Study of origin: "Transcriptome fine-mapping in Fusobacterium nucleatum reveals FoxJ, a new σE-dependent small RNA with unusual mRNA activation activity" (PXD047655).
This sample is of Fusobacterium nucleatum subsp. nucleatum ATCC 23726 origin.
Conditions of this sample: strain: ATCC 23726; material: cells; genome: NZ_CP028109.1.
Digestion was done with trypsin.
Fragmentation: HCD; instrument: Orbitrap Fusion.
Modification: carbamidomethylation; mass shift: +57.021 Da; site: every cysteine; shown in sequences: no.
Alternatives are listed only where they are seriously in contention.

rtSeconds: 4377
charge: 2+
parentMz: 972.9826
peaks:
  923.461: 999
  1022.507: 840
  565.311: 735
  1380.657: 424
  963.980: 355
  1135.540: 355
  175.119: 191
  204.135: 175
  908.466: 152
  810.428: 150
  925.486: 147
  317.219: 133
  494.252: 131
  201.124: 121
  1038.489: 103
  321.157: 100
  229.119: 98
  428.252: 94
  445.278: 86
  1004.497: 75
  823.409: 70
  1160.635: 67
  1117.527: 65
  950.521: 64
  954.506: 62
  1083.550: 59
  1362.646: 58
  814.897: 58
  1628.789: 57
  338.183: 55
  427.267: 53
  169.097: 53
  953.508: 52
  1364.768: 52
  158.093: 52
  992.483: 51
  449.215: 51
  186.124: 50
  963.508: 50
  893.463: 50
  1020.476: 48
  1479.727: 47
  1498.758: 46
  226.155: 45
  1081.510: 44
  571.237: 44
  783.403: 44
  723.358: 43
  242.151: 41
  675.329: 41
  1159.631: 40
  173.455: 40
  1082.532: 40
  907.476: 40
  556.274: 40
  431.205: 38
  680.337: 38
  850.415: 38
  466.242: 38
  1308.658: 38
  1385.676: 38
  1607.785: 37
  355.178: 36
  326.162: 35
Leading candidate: EVAPAWRPN[+0.9840]GSVDVQYR - 99%
Mass error: +0.9 ppm; Intensity explained: 74%; Bonds covered: 11 of 16; Source protein: Major outer membrane protein (HMPREF0397_1003, D5RCR8); Neutral mass: 1943.951 Da
Fragment assignments: {"y1": 175.119, "y2": 338.183, "y3": 466.242, "y4": 565.311, "y5": 680.337, "y8": 923.461, "y9": 1038.489, "y10": 1135.540, "y14 2+": 823.409, "y16 2+": 908.466, "b2": 229.119, "b7": 810.428, "b8": 907.476, "b9": 1022.507, "b13": 1380.657, "b14": 1479.727, "b15": 1607.785, "y1-NH3": 158.093, "y2-NH3": 321.157, "y3-NH3": 449.215, "y9-H2O": 1020.476, "y10-H2O": 1117.527, "y14-NH3": 1628.789, "y14-NH3 2+": 814.897, "y15-NH3 2+": 850.415, "b9-H2O": 1004.497, "b13-H2O": 1362.646, "a2": 201.124, "parent-H2O 2+": 963.980, "internal-AP": 169.097, "internal-PAW": 355.178, "internal-PN[+0.9840]GSVD": 571.237, "internal-PAWRPN[+0.9840]": 723.358}